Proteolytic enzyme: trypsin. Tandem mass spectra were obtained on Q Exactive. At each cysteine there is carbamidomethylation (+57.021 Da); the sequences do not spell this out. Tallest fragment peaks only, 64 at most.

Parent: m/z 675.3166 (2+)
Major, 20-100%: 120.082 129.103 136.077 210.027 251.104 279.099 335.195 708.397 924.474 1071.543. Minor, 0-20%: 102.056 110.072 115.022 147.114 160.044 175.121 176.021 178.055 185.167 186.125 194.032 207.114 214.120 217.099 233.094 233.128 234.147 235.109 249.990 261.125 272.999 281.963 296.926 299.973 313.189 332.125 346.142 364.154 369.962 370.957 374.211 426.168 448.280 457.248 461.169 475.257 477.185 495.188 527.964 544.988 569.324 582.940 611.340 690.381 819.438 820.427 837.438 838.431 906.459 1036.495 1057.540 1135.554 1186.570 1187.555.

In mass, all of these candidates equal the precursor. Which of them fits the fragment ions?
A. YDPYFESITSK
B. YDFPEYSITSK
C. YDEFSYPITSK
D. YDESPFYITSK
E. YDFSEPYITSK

Pick E, YDFSEPYITSK. Totals of matched b and y ions: 7 for A, 9 for B, 8 for C, 8 for D and 12 for E.

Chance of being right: 0.99
Ions assigned: {"imm Y": 136.077, "y6": 708.397, "imm F": 120.082, "b2": 279.099, "y8": 924.474, "a2": 251.104, "y3": 335.195, "y9": 1071.543, "y1-H2O": 129.103, "y10": 1186.570, "y7": 837.438, "y1": 147.114, "internal FS-CO": 207.114, "y4": 448.280, "internal PY": 261.125, "y7-H2O": 819.438, "internal FS": 235.109, "internal PYI": 374.211, "y2": 234.147, "internal PYIT": 475.257, "internal FSE-H2O": 346.142, "internal FS-H2O": 217.099, "y6-H2O": 690.381, "b4-H2O": 495.188, "b3": 426.168, "internal PY-CO": 233.128, "imm E": 102.056, "y5": 611.340, "y8-H2O": 906.459, "internal FSE": 364.154}